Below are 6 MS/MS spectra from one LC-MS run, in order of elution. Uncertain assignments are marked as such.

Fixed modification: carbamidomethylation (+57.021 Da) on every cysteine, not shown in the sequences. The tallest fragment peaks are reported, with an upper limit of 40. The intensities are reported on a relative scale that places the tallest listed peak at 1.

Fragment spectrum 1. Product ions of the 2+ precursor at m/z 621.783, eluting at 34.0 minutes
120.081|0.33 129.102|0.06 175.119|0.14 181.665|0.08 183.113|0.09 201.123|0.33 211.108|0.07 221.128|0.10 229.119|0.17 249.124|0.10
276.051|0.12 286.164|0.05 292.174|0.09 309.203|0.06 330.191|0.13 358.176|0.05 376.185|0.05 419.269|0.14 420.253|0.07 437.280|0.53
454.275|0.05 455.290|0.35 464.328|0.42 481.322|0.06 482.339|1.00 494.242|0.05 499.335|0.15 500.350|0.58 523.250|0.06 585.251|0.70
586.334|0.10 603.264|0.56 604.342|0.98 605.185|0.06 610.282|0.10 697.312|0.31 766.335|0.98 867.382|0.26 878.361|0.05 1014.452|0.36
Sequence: EVFTS(-h2o)SSSSSSR
Match probability: 90%
Runners-up: none found
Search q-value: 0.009
Ions assigned: 766.335 is y8 | 1014.452 is y10 | 120.081 is F immonium | 201.123 is a2 | 697.312 is y7 | 867.382 is y9 | 229.119 is b2 | 175.119 is y1 | 610.282 is y6 | 211.108 is b2-H2O | 523.250 is y5 | 358.176 is b3-H2O | 376.185 is b3

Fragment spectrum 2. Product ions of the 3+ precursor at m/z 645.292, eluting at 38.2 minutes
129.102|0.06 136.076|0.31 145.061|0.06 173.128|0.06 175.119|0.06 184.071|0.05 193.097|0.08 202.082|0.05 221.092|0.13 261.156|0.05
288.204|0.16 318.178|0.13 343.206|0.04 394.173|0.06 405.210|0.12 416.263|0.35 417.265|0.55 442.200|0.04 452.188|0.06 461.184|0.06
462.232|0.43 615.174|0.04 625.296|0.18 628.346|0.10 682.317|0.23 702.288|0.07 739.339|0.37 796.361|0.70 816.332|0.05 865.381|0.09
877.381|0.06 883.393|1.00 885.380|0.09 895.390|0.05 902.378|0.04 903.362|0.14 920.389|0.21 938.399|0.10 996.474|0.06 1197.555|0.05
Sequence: YGSGGGSK(carb)GGSISGGGYGSGGGK
Match probability: 90%
Runners-up: none found
Ions assigned: 883.393 is y11 | 796.361 is y10 | 462.232 is y6 | 739.339 is y9 | 136.076 is Y immonium | 682.317 is y8 | 920.389 is b11-H2O | 625.296 is y7 | 318.178 is y4 | 221.092 is b2 | 405.210 is y5 | 938.399 is b11 | 865.381 is y11-H2O | 885.380 is b22-H2O++ | 193.097 is a2 | 129.102 is y1-H2O | 996.474 is y12 | 145.061 is int(GS) | 261.156 is y3 | 1197.555 is y15 | 202.082 is int(GSG) | 184.071 is int(GSG-H2O) | 442.200 is y11++

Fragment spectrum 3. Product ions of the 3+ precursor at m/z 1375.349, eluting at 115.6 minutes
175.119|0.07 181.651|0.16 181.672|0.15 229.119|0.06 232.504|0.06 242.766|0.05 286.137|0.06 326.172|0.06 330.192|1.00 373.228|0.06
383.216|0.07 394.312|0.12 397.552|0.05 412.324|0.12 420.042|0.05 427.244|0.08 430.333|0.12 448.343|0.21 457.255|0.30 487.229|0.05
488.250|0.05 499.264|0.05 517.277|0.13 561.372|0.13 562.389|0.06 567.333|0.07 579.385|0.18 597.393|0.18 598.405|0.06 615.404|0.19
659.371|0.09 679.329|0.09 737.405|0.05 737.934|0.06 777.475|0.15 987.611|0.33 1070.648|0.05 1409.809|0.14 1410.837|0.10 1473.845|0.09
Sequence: VEGAADPLDSQGAGDQGLMFGYAINATPELM(ox)PLPIALAHR with an M+1 precursor
Match probability: 55%
Runners-up: none found
Ions assigned: 987.611 is y9 | 777.475 is y7 | 175.119 is y1 | 383.216 is y3 | 567.333 is y5 | 286.137 is b3 | 229.119 is b2 | 1070.648 is y10-CH4SO

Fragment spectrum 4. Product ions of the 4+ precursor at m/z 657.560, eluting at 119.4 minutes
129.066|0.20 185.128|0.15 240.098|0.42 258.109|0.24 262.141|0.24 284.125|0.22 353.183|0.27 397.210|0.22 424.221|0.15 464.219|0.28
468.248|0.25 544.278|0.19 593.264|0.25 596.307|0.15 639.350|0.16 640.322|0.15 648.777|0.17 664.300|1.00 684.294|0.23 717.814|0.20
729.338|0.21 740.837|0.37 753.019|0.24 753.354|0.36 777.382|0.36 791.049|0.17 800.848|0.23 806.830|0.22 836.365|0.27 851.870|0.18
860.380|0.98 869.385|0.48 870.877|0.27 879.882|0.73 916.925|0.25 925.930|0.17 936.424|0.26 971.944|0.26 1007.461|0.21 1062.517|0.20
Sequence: EQIAATAAISAGDQSIGDLIAEAMDK plus a calcium ion in place of two protons (+37.947 Da), site not determined
Match probability: 90%
Runners-up: none found
Ions assigned: 664.300 is y6 | 879.882 is y17++ | 240.098 is b2-H2O | 777.382 is y7 | 464.219 is y4 | 836.365 is y16++ | 870.877 is y17-H2O++ | 353.183 is b3-H2O | 936.424 is y18++ | 971.944 is y19++ | 593.264 is y5 | 258.109 is b2 | 262.141 is y2 | 800.848 is y15++ | 1007.461 is y20++ | 1062.517 is y10 | 129.066 is int(AG) | 424.221 is b4-H2O | 185.128 is int(IA) | 596.307 is b6-H2O

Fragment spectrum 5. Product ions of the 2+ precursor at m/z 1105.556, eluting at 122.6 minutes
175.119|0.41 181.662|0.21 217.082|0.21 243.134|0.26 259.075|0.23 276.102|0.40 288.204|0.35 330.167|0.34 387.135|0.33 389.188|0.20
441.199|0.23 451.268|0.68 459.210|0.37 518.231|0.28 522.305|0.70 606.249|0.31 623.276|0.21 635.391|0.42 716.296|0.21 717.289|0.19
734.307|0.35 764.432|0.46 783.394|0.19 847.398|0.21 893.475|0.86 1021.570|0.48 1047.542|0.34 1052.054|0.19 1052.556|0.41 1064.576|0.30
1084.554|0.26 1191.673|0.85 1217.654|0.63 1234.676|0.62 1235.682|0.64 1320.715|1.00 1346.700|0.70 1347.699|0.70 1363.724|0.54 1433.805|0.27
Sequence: TDLEM(ox)QIEGLK(carb)EELAYLR
Match probability: 90%
Runners-up: none found
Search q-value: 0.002
Ions assigned: 893.475 is y7 | 1347.699 is y11-NH3 13C | 1346.700 is y11-NH3 | 522.305 is y4 | 451.268 is y3 | 1235.682 is y10 13C | 1217.654 is y10-NH3 | 1234.676 is y10 | 1363.724 is y11 | 764.432 is y6 | 635.391 is y5 | 175.119 is y1 | 276.102 is int(M(ox)Q) | 459.210 is b4 | 288.204 is y2 | 734.307 is b6 | 330.167 is b3 | 1047.542 is y8-NH3 | 606.249 is b5 | 1064.576 is y8 | 518.231 is int(LEM(ox)Q) | 243.134 is int(LE) | 441.199 is b4-H2O | 217.082 is b2 | 716.296 is b6-H2O | 389.188 is int(M(ox)QI) | 783.394 is b7-CH4SO

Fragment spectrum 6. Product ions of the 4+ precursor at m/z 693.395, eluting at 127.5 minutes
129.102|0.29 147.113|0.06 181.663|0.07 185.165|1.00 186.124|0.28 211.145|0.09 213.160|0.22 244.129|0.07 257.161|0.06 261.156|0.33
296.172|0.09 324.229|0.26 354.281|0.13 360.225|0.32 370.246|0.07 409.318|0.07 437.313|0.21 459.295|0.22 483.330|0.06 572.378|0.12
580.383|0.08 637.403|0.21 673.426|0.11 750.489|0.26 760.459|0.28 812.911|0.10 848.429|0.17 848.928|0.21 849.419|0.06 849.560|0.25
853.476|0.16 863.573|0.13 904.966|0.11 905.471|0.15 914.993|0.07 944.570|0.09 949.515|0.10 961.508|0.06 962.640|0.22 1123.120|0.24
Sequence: VIGAGKPLLIIAEDVEGEALSTLVVNK plus a sodium ion in place of a proton (+21.982 Da), site not determined
Match probability: 90%
Runners-up: none found
Ions assigned: 185.165 is a2 | 261.156 is y2 | 360.225 is y3 | 129.102 is y1-H2O | 186.124 is int(GK) | 760.459 is y7 | 324.229 is int(PLL) | 849.560 is b9 | 1123.120 is y21++ | 213.160 is b2 | 459.295 is y4 | 962.640 is b10 | 848.928 is y16++ 13C | 437.313 is int(PLLI) | 848.429 is y16++ | 853.476 is y25+++ | 905.471 is y17++ 13C | 572.378 is y5 | 673.426 is y6 | 904.966 is y17++ | 949.515 is b19++ | 812.911 is y15++ | 211.145 is int(PL) | 944.570 is y9 | 244.129 is y2-NH3 | 961.508 is y18++ | 147.113 is y1 | 257.161 is int(AGK)

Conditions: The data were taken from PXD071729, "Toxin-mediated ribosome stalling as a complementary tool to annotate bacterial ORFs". The origin of the sample is Mycobacterium tuberculosis H37Rv. Digestion protease: trypsin. Tandem mass spectra were obtained on Orbitrap Eclipse.